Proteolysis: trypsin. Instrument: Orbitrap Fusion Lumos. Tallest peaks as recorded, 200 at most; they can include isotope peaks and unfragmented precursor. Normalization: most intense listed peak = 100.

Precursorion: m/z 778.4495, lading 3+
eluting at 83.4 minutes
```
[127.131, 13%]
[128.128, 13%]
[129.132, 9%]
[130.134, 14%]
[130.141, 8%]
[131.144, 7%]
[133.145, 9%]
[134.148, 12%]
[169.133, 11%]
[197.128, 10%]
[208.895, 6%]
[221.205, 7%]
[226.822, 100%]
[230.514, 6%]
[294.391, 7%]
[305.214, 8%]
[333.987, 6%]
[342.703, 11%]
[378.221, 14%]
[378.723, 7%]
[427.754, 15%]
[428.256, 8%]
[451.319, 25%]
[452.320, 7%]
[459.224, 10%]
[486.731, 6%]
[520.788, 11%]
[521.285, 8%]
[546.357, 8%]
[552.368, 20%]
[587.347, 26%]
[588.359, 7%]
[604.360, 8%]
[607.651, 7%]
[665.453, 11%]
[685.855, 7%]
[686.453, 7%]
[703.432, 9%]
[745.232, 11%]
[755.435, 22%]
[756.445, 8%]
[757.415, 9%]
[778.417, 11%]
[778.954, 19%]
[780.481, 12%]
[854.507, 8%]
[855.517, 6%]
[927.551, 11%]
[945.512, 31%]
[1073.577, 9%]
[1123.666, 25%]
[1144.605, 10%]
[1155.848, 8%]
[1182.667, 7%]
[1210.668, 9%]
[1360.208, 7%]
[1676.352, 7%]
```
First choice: [TMTpro]-PNAPAVEGAVPVFDITK[TMTpro]
P(correct): 99%
Not ruled out: nothing close
Modified residues: a TMTpro tag on the N-terminus and a TMTpro tag on K17
Calculated monoisotopic mass: 2332.3288 Da
Matched intensity: 42%
Cleavages seen: 9 of 16
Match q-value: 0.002
Protein: Cytochrome c domain-containing protein (Bd0284, Q6MR17)
Location: 46-62
Protein's organism: Bdellovibrio bacteriovorus
Observed mass: 2332.327 Da
Peptide ends: one end was not made by the enzyme
Explained peaks:
127.131 reporter ion
128.128 reporter ion
129.132 reporter ion
130.134 reporter ion
130.141 reporter ion
131.144 reporter ion
133.145 reporter ion
134.148 reporter ion
305.214 cleaved tag
451.319 y1
452.320 y1 13C
459.224 PVFD internal
552.368 y2
587.347 b3
665.453 y3
755.435 b5
756.445 b5 13C
780.481 y4
854.507 b6
855.517 b6 13C
927.551 y5
1123.666 y7
1210.668 b10